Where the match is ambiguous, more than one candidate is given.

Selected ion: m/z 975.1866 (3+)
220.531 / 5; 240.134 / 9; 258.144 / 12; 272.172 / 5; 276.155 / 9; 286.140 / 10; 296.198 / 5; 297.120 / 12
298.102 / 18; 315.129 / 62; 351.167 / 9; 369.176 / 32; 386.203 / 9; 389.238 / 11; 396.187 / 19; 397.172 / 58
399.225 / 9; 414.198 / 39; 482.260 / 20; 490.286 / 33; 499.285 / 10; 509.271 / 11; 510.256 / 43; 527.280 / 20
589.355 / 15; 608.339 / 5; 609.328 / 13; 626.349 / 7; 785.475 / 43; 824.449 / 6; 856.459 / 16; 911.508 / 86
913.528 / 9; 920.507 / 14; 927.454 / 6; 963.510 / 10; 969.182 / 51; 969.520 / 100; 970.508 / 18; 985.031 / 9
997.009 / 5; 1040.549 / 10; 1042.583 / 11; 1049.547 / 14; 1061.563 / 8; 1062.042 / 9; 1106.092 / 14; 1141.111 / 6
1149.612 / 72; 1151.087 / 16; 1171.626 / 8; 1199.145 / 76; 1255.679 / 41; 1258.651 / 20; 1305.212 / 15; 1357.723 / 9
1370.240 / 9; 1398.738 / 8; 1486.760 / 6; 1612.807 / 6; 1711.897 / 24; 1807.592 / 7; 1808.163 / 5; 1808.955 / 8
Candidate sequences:
1) QGEVIVSIEEKPKEVSEEQPVVTLEK (firm)
Mods: none
Chemical formula: C128H215N31O46
Precursor error: -2.0 ppm
Share of listed intensity explained: 85%
Cleavages seen: 20 of 25
From protein: Nuclear autoantigenic sperm protein (NASP, P49321)
Position in protein: 263-288
Labelled peaks: p-NH3^3+ 969.520, y16-H2O^2+ 911.508, y21^2+ 1199.145, y20^2+ 1149.612, b3 315.129, b4-NH3 397.172, p-H2O^3+ 969.182, b5-NH3 510.256, y7 785.475, y22^2+ 1255.679, b4 414.198, y4 490.286, y15 1711.897, b5 527.280, y11 1258.651, b4-H2O 396.187, b3-NH3 298.102, y15^2+ 856.459, y5 589.355, y23^2+ 1305.212, y18^2+ 1049.547, y16^2+ 920.507, y19^2+ 1106.092, b6-NH3 609.328, y2-H2O 258.144, b3-H2O 297.120, y9 1042.583, y3 389.238, b5-H2O 509.271, GEV internal 286.140, y18-H2O^2+ 1040.549, a5 499.285, y12 1357.723, y8 913.528, GEVI internal 399.225, a4 386.203, y17^2+ 985.031, y2 276.155, y10 1171.626, b6 626.349, y13 1486.760, b15-H2O^2+ 824.449, b18-H2O^2+ 997.009, b6-H2O 608.339, PVV internal 296.198

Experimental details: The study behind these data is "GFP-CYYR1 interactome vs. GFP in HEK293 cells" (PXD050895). Biological source: Homo sapiens. Proteolysis was carried out with trypsin. Fragmentation by HCD; spectra measured on Q Exactive HF-X.